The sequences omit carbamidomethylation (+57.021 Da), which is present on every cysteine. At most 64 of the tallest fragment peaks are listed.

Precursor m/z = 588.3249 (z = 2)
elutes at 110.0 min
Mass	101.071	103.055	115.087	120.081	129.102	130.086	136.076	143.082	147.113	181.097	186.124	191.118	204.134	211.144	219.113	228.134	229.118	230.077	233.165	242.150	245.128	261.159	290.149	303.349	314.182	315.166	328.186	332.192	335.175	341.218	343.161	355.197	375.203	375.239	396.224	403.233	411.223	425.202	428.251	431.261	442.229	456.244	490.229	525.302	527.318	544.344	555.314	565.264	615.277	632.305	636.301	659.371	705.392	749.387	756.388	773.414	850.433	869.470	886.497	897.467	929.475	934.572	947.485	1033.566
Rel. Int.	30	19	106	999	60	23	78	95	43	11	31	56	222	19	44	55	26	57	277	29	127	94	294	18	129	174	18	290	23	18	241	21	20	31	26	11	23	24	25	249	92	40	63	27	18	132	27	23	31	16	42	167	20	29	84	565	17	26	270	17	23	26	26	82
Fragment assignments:
- 147.113: y_1 +K
- 204.134: y_2 +G
- 332.192: y_3 +Q
- 431.261: y_4 +V
- 544.344: y_5 +I
- 659.371: y_6 +D
- 773.414: y_7 +N
- 886.497: y_8 +L
- 1033.566: y_9 +F
- 143.082: b_2 +AA
- 290.149: b_3 +F
- 403.233: b_4 +L
- 632.305: b_6 +ND
- 129.102: y_1-H2O
- 130.086: y_1-NH3
- 186.124: y_2-H2O
- 314.182: y_3-H2O
- 315.166: y_3-NH3
- 527.318: y_5-NH3
- 756.388: y_7-NH3
- 869.470: y_8-NH3
- 615.277: b_6-NH3
- 115.087: a_2
- 375.239: a_4
- 191.118: int(AF-CO)
- 219.113: int(AF)
- 228.134: int(LN)
- 229.118: int(DI)
- 230.077: int(ND)
- 233.165: int(FL-CO)
- 261.159: int(FL)
- 328.186: int(DIV)
- 341.218: int(IVQ)
- 343.161: int(LND)
- 375.203: int(FLN)
- 442.229: int(NDIV)
- 456.244: int(LNDI)
- 490.229: int(FLND)
- 101.071: immonium Q
- 120.081: immonium F
Suggested sequence: AAFLNDIVQGK
Conf.: confident
Precursor mass error: +0.5 ppm | Explained intensity: 88% | Bond coverage: 9 of 10 | Measured neutral mass: 1174.635 Da
Probably mixed in: IPSAVGYQPTLATEMGK [z=3] - b_2 211.144, y_3 335.175, b_6 525.302, y_5 565.264, y_6 636.301, y_7 749.387, y_8 850.433, y_9 947.485

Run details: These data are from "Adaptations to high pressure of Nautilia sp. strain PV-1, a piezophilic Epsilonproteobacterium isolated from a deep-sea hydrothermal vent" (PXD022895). The sample was prepared from Nautilia sp. PV-1. Recorded for this sample: strain: PV-1; material: cells; genome: NZ_CP026530. For digestion, trypsin was used. The measurements were made on Q Exactive HF.